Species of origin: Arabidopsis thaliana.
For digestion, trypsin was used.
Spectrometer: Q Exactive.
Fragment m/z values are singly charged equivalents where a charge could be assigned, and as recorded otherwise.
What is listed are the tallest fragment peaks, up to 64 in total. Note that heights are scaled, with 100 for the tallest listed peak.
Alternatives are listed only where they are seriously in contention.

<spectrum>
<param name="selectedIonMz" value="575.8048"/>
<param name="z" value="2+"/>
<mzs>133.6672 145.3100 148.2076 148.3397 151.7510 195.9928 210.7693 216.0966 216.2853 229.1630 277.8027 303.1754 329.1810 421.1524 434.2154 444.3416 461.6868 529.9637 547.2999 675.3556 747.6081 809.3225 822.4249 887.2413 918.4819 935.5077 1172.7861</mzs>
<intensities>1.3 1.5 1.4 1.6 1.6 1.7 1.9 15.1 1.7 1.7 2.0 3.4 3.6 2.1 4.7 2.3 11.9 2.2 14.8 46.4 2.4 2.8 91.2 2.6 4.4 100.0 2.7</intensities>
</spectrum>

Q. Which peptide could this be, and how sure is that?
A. SQLFQLMQR, probability 0.99

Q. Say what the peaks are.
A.
b2 216.10
y2 303.18
b3 329.18
y3 434.22
y4 547.30
y5 675.36
y6 822.42
y7-NH3 918.48
y7 935.51

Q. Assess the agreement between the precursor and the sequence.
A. The calculated m/z is 575.8055, so the error is -1.2 ppm.

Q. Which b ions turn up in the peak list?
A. b2 and b3.

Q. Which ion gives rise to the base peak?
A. m/z 935.5077: y7, the last 7 residues (LFQLMQR), charge 1+.